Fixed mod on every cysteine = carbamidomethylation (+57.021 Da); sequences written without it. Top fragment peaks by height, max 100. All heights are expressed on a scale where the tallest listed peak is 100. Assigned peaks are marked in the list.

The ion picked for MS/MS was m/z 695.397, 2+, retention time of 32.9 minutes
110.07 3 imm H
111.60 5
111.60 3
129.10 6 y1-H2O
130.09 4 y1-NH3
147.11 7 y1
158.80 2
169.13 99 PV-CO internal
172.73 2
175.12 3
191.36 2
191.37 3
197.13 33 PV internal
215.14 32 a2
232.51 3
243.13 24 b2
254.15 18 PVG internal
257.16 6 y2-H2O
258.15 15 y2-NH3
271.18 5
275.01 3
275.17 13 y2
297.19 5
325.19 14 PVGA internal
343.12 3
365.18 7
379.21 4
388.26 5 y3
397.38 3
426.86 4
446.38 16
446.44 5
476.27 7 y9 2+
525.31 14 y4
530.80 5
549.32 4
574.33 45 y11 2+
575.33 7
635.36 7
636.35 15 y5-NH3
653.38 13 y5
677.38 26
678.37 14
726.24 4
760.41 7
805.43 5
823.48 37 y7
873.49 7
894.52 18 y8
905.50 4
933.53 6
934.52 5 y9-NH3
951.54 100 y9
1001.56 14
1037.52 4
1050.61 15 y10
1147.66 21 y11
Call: LEPVGAGIQHLQK
Confidence in the match: 99%
Chemical formula: C62H104N18O18; Theoretical neutral mass: 1388.7776 Da; Backbone bonds with an ion: 10 of 12; Observed mass: 1388.779 Da

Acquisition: The origin of the sample is Homo sapiens. For these spectra the fragmentation method was HCD.